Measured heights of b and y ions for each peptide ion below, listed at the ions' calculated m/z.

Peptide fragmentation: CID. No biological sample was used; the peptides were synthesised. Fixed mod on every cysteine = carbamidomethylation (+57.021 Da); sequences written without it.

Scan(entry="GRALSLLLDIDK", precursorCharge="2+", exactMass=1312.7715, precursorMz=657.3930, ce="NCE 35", peak_list={214.1299: (10, "b2"), 262.1397: (220, "y2"), 285.1670: (10, "b3"), 375.2238: (290, "y3"), 398.2510: (50, "b4"), 470.2847: (20, "b9²⁺"), 485.2831: (30, "b5"), 490.2508: (190, "y4"), 526.8268: (50, "b10²⁺"), 598.3671: (120, "b6"), 603.3348: (120, "y5"), 628.8823: (70, "y11²⁺"), 711.4512: (260, "b7"), 716.4189: (80, "y6"), 824.5353: (320, "b8"), 829.5029: (40, "y7"), 916.5350: (70, "y8"), 939.5622: (999, "b9"), 1029.6190: (30, "y9"), 1052.6462: (350, "b10"), 1100.6561: (60, "y10"), 1167.6732: (370, "b11")})

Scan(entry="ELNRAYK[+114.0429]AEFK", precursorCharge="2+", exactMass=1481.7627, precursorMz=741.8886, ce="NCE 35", peak_list={294.1812: (509, "y2"), 357.1768: (10, "b3"), 368.7030: (30, "y5²⁺"), 423.2238: (70, "y3"), 450.2347: (10, "y6²⁺"), 485.7533: (20, "y7²⁺"), 494.2609: (200, "y4"), 495.2618: (70, "b7²⁺"), 513.2780: (110, "b4"), 530.7803: (20, "b8²⁺"), 563.8038: (40, "y8²⁺"), 584.3151: (140, "b5"), 595.3016: (70, "b9²⁺"), 620.8253: (110, "y9²⁺"), 668.8359: (200, "b10²⁺"), 677.3673: (559, "y10²⁺"), 736.3988: (30, "y5"), 747.3784: (240, "b6"), 899.4622: (60, "y6"), 970.4993: (80, "y7"), 989.5163: (320, "b7"), 1060.5535: (290, "b8"), 1189.5961: (999, "b9"), 1240.6433: (30, "y9"), 1336.6644: (250, "b10")})

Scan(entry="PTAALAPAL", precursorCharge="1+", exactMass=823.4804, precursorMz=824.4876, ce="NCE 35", peak_list={270.1448: (20, "b3"), 300.1918: (50, "y3"), 341.1819: (60, "b4"), 371.2289: (60, "y4"), 454.2660: (140, "b5"), 484.3130: (20, "y5"), 525.3031: (999, "b6"), 622.3559: (50, "b7"), 693.3930: (130, "b8")})

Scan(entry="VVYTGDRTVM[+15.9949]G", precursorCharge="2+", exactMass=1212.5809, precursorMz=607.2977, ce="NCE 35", peak_list={199.1441: (110, "b2"), 223.0747: (220, "y2"), 322.1431: (40, "y3"), 347.6631: (10, "y6²⁺"), 362.2074: (80, "b3"), 376.1738: (20, "y7²⁺"), 423.1908: (50, "y4"), 426.6976: (30, "y8²⁺"), 446.7298: (20, "b8²⁺"), 463.2551: (130, "b4"), 496.2640: (60, "b9²⁺"), 508.2293: (639, "y9²⁺"), 520.2766: (230, "b5"), 557.7635: (130, "y10²⁺"), 569.7817: (999, "b10²⁺"), 579.2919: (180, "y5"), 635.3035: (40, "b6"), 694.3188: (120, "y6"), 751.3403: (370, "y7"), 791.4046: (80, "b7"), 852.3880: (320, "y8"), 892.4523: (70, "b8"), 991.5208: (669, "b9"), 1015.4513: (619, "y9"), 1114.5198: (10, "y10")})

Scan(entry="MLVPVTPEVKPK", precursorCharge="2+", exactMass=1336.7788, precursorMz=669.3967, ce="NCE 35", peak_list={244.1656: (20, "y2"), 245.1318: (130, "b2"), 344.2002: (120, "b3"), 372.2605: (10, "y3"), 399.7396: (20, "y7²⁺"), 441.2530: (10, "b4"), 471.3289: (30, "y4"), 497.8002: (999, "y9²⁺"), 540.3214: (20, "b5"), 547.3344: (330, "y10²⁺"), 603.8765: (20, "y11²⁺"), 641.3691: (50, "b6"), 697.4243: (150, "y6"), 738.4219: (10, "b7"), 798.4720: (120, "y7"), 867.4645: (20, "b8"), 897.5404: (30, "y8"), 966.5328: (20, "b9"), 994.5931: (779, "y9"), 1093.6616: (30, "y10"), 1094.6278: (30, "b10")})

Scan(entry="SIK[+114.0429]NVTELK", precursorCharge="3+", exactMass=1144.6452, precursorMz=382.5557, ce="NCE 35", peak_list={147.1128: (20, "y1"), 201.1234: (190, "b2"), 222.1343: (50, "b3²⁺"), 245.6472: (70, "y4²⁺"), 260.1969: (110, "y2"), 279.1557: (50, "b4²⁺"), 295.1814: (60, "y5²⁺"), 328.6899: (380, "b5²⁺"), 352.2029: (70, "y6²⁺"), 389.2395: (70, "y3"), 443.2613: (70, "b3"), 473.2718: (639, "y7²⁺"), 490.2871: (999, "y4"), 500.2771: (20, "b8²⁺"), 529.8138: (10, "y8²⁺"), 557.3042: (70, "b4"), 589.3555: (50, "y5"), 656.3726: (20, "b5"), 703.3985: (30, "y6")})

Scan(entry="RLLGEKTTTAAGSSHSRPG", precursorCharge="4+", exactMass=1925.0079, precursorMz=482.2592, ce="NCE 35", peak_list={173.0921: (100, "y2"), 185.0996: (60, "y5³⁺"), 270.1924: (60, "b2"), 277.1457: (180, "y5²⁺"), 285.8071: (20, "y9³⁺"), 320.6617: (80, "y6²⁺"), 329.1932: (80, "y3"), 349.2214: (40, "b6²⁺"), 357.8767: (40, "b10³⁺"), 364.1777: (120, "y7²⁺"), 376.8513: (40, "y12³⁺"), 381.5558: (140, "b11³⁺"), 383.2765: (300, "b3"), 392.6884: (280, "y8²⁺"), 399.7452: (440, "b7²⁺"), 400.5629: (40, "b12³⁺"), 410.5338: (100, "y13³⁺"), 416.2252: (500, "y4"), 428.2070: (400, "y9²⁺"), 440.2980: (120, "b4"), 450.2691: (120, "b8²⁺"), 453.2321: (180, "y14³⁺"), 463.7256: (440, "y10²⁺"), 496.2463: (60, "y15³⁺"), 500.7929: (40, "b9²⁺"), 504.2706: (100, "b15³⁺"), 514.2494: (519, "y11²⁺"), 515.2535: (300, "y16³⁺"), 533.2812: (80, "b16³⁺"), 536.3115: (60, "b10²⁺"), 553.2841: (280, "y5"), 564.7733: (959, "y12²⁺"), 569.3406: (699, "b5"), 571.8300: (80, "b11²⁺"), 585.3150: (140, "b17³⁺"), 590.6429: (60, "y18³⁺"), 600.3408: (80, "b12²⁺"), 615.2971: (759, "y13²⁺"), 617.6659: (60, "b18³⁺"), 640.3162: (120, "y6"), 643.8568: (60, "b13²⁺"), 679.3445: (80, "y14²⁺"), 687.3728: (80, "b14²⁺"), 697.4355: (999, "b6"), 727.3482: (60, "y7"), 784.3696: (160, "y8"), 855.4067: (100, "y9"), 926.4438: (40, "y10")})

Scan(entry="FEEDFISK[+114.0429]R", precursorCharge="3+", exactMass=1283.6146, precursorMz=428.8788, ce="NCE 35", peak_list={175.1190: (20, "y1"), 252.6481: (110, "y3²⁺"), 277.1183: (140, "b2"), 309.1901: (90, "y4²⁺"), 382.7243: (120, "y5²⁺"), 406.1609: (20, "b3"), 417.2568: (90, "y2"), 504.2889: (999, "y3"), 521.1878: (110, "b4"), 569.2804: (80, "y8²⁺"), 617.3729: (50, "y4"), 668.2562: (430, "b5"), 781.3403: (40, "b6")})